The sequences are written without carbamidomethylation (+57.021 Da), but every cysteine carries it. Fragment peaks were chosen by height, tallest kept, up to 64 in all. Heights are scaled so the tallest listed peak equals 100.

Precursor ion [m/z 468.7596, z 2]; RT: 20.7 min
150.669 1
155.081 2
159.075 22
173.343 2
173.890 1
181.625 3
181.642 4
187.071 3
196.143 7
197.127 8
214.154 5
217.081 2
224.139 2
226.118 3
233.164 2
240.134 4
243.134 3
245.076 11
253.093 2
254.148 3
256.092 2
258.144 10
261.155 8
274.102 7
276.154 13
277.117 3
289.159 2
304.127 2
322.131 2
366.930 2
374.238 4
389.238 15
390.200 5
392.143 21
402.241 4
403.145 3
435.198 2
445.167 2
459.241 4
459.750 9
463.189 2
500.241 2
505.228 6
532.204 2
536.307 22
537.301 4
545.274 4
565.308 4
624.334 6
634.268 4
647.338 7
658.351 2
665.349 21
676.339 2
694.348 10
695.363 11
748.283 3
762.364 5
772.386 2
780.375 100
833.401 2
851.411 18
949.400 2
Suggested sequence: QLASYLNK
Reliability: 90%
Mods: none | Formula: C42H69N11O13 | Precursor mass error: -3.2 ppm | Matched intensity: 13% | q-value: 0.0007 | From protein: Apurinic-apyrimidinic endonuclease 1 (APN1, P22936) | Position in protein: 138-145 | Protein's organism: Saccharomyces cerevisiae | Neutral mass: 935.505 Da
Fragment matches:
150.669 1 ?
155.081 2 ?
159.075 22 ?
173.343 2 ?
173.890 1 ?
181.625 3 ?
181.642 4 ?
187.071 3 ?
196.143 7 ?
197.127 8 ?
214.154 5 a2
217.081 2 ?
224.139 2 b2-H2O
226.118 3 ?
233.164 2 ?
240.134 4 ?
243.134 3 ?
245.076 11 ?
253.093 2 ?
254.148 3 ?
256.092 2 ?
258.144 10 ?
261.155 8 y2
274.102 7 ?
276.154 13 ?
277.117 3 ?
289.159 2 ?
304.127 2 ?
322.131 2 ?
366.930 2 ?
374.238 4 y3
389.238 15 ?
390.200 5 ?
392.143 21 ?
402.241 4 ?
403.145 3 ?
435.198 2 ?
445.167 2 ?
459.241 4 ?
459.750 9 precursor-H2O^2+
463.189 2 ?
500.241 2 ?
505.228 6 ?
532.204 2 ?
536.307 22 ?
537.301 4 y4
545.274 4 b5-H2O
565.308 4 ?
624.334 6 y5
634.268 4 ?
647.338 7 ?
658.351 2 b6-H2O
665.349 21 ?
676.339 2 ?
694.348 10 ?
695.363 11 y6
748.283 3 ?
762.364 5 ?
772.386 2 b7-H2O
780.375 100 ?
833.401 2 ?
851.411 18 ?
949.400 2 ?

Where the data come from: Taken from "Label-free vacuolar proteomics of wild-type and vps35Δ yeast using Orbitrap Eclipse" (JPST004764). The sample is from Saccharomyces cerevisiae. The sample: strain: BY4741; material: isolated vacuoles; genotype: vps35 deletion; time: stationary phase. The digest was prepared with trypsin. Instrument: Orbitrap Eclipse; fragmentation: HCD.